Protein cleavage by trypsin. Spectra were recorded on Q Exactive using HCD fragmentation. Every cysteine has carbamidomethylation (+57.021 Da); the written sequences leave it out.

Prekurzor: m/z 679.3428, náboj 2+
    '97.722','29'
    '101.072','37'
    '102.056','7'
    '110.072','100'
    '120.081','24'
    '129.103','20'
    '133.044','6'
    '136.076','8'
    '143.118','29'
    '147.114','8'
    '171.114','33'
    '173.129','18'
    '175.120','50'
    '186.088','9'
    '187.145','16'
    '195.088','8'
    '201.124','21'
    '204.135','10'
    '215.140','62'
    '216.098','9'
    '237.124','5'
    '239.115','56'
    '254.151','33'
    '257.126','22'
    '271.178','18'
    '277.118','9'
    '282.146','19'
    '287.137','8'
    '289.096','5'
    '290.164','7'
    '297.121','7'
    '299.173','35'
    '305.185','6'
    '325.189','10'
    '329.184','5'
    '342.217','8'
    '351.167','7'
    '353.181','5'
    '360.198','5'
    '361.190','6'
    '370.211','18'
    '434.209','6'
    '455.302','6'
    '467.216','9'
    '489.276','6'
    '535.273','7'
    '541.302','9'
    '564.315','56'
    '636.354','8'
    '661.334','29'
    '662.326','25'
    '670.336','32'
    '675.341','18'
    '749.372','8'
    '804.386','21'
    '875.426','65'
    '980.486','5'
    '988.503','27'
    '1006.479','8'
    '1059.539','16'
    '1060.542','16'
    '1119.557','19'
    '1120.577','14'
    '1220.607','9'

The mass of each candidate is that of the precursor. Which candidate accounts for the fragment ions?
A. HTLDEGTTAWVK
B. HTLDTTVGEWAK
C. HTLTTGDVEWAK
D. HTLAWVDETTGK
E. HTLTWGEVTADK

Choice D, HTLAWVDETTGK. The b and y ions that match come to 6 for A, 6 for B, 6 for C, 9 for D and 6 for E.

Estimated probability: 99%
Fragment ions:
Imm-E: 102.056
Imm-H: 110.072
y1-18: 129.103
y1: 147.114
y2: 204.135
b2: 239.115
y3: 305.185
y5: 535.273
parent-18^2: 670.336
y7: 749.372
y9: 1006.479
y10: 1119.557
y11: 1220.607